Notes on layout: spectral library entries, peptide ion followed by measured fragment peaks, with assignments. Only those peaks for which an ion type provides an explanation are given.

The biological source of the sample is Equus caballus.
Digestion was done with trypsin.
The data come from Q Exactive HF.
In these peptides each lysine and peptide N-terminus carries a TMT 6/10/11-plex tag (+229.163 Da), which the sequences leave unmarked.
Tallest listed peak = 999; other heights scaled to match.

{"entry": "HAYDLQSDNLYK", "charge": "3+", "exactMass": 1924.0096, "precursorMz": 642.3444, "mz_array": [110.0716, 136.0757, 201.1232, 203.0660, 229.1183, 230.0771, 230.1701, 242.1493, 279.0973, 301.1679, 317.1092, 339.2339, 358.6815, 367.2287, 376.2754, 410.2706, 415.2240, 430.1924, 438.2657, 479.2524, 539.3387, 580.2825, 601.3292, 652.4225, 716.3558, 749.4394, 766.4656, 801.4446, 829.4398, 864.4655, 881.4922, 951.4993, 957.4989, 968.5243, 1159.5571, 1273.6006], "intensity_array": [269, 283, 82, 38, 30, 51, 659, 35, 34, 38, 50, 61, 712, 314, 716, 32, 53, 29, 323, 68, 871, 35, 165, 159, 999, 37, 107, 51, 286, 31, 46, 61, 89, 125, 31, 31], "label": ["immonium H", "immonium Y", "int DL-CO", "int SD", "int DL", "int DN", "tag ion", "int LQ", "int YD", "b3++", "int SDN", "a1", "b4++", "b1", "y1", "a2", "b5++", "int SDNL", "b2", "b6++", "y2", "b8++", "b3", "y3", "b4", "y4-NH3", "y4", "a5", "b5", "y5-NH3", "y5", "y6-NH3", "b6", "y6", "b8", "b9"]}
Chance of being right: 99%

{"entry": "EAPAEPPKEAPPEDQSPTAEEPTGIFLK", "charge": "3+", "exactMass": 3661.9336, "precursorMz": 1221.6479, "mz_array": [230.1702, 331.2177, 359.2126, 376.2758, 402.2553, 430.2500, 439.1819, 489.3595, 527.3030, 528.2302, 552.3707, 570.3445, 598.3398, 636.4279, 639.8761, 640.3784, 654.2734, 681.4112, 699.3870, 704.3982, 727.3824, 739.9161, 752.4503, 788.4405, 788.9430, 806.5328, 824.4339, 901.4913, 907.5786, 959.0051, 1004.6349, 1023.0299, 1066.5507, 1067.0508, 1093.0636, 1093.5669, 1133.6770, 1262.7231, 1333.7576, 1407.7845, 1408.7938, 1468.7848, 1469.2891, 1478.8263, 1531.8589, 1532.8621, 1618.8834, 1746.9347, 1747.9460, 2185.1143, 2186.1306], "intensity_array": [714, 153, 689, 542, 216, 766, 109, 273, 81, 83, 72, 67, 182, 473, 76, 87, 94, 145, 192, 472, 999, 492, 287, 76, 94, 217, 100, 102, 75, 273, 868, 91, 109, 190, 120, 272, 200, 145, 132, 97, 146, 102, 300, 255, 252, 273, 132, 72, 114, 144, 269], "label": ["tag ion", "a1", "b1", "y1", "a2", "b2", "int PPED", "y2", "b3", "int PTAEE", "int PPK", "a4", "b4", "y3", "b8++", "b8++ isotope", "int PPEDQS", "int EPPK", "a5", "b9++", "b5", "b10++", "int PPKEA", "b11++", "b11++ isotope", "y5", "b6", "b13++", "y6", "b14++", "y7", "b15++", "b16++", "b16++ isotope", "y18++", "y18++ isotope", "y8", "y9", "y10", "b9", "b9 isotope", "y23++", "y23++ isotope", "b10", "y12", "y12 isotope", "y13", "y14", "y14 isotope", "y18", "y18 isotope"]}
Chance of being right: 99%

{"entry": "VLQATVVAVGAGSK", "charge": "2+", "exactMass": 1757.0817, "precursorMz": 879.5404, "mz_array": [230.1700, 242.1495, 301.2433, 329.2381, 371.2282, 376.2752, 414.3276, 442.3223, 463.3071, 520.3288, 542.3858, 570.3807, 591.3657, 613.4227, 630.3775, 641.4177, 648.3873, 714.4716, 724.4555, 742.4654, 747.4555, 813.5388, 818.4927, 823.5230, 841.5335, 870.5411, 871.0411, 917.5610, 940.6023, 1011.6395, 1016.6293, 1110.7091, 1117.6770, 1167.7322, 1188.7151, 1238.7639, 1299.7500, 1316.7756, 1429.8567], "intensity_array": [999, 36, 377, 665, 35, 216, 63, 401, 128, 262, 89, 500, 157, 57, 19, 300, 529, 55, 83, 363, 282, 58, 372, 114, 289, 36, 70, 263, 296, 241, 141, 100, 150, 43, 127, 23, 37, 81, 93], "label": ["tag ion", "int LQ", "a1", "b1", "int ATVV", "y1", "a2", "b2", "y2", "y3", "a3", "b3", "y4", "a4", "y5-H2O", "b4", "y5", "a5", "b5-H2O", "b5", "y6", "a6", "y7", "b6-H2O", "b6", "prec-H2O++", "prec-NH3++", "y8", "b7", "b8", "y9", "b9", "y10", "b10", "y11", "b11", "y12-NH3", "y12", "y13"]}
Chance of being right: 99%

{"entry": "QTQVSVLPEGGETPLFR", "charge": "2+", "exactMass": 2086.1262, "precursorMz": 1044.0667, "mz_array": [120.0810, 158.0921, 175.1189, 183.1490, 211.1438, 227.1027, 230.1701, 305.1608, 322.1866, 330.2334, 358.2283, 431.2809, 459.2763, 470.1877, 515.2974, 532.3239, 559.3404, 569.3244, 571.2350, 587.3345, 633.3716, 658.4083, 686.4028, 755.4250, 773.4357, 844.5095, 854.4927, 872.5030, 876.4573, 985.5879, 1035.0641, 1035.5594, 1085.5311, 1102.5526, 1211.6881, 1215.6357, 1314.7042, 1401.7380, 1454.7673, 1500.8059, 1628.8634, 1729.9128], "intensity_array": [62, 65, 440, 85, 115, 65, 953, 98, 65, 348, 688, 91, 305, 77, 213, 316, 171, 73, 99, 766, 386, 148, 523, 150, 588, 140, 231, 538, 420, 734, 87, 243, 90, 999, 60, 357, 143, 710, 67, 260, 195, 370], "label": ["immonium F", "y1-NH3", "y1", "int LP-CO", "int LP", "int PE", "tag ion", "y2-NH3", "y2", "a1", "b1", "a2", "b2", "int PEGGE", "y4-NH3", "y4", "a3", "b3-H2O", "int PEGGET", "b3", "y5", "a4", "b4", "b5-H2O", "b5", "a6", "b6-H2O", "b6", "y8", "b7", "prec-H2O++", "prec-NH3++", "y10-NH3", "y10", "b9", "y11", "y12", "y13", "b12", "y14", "y15", "y16"]}
Chance of being right: 99%

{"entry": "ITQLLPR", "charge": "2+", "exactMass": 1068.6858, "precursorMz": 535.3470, "mz_array": [112.0873, 158.0924, 175.1190, 230.1702, 255.1450, 272.1715, 315.2591, 343.1977, 343.2543, 444.3019, 572.3602, 657.4498, 685.4444, 727.4445, 798.5283], "intensity_array": [192, 289, 803, 999, 644, 295, 235, 108, 269, 118, 678, 110, 613, 281, 281], "label": ["immonium R-NH3", "y1-NH3", "y1", "tag ion", "y2-NH3", "y2", "a1", "int TQL", "b1", "b2", "b3", "a4", "b4", "y6", "b5"]}
Chance of being right: 99%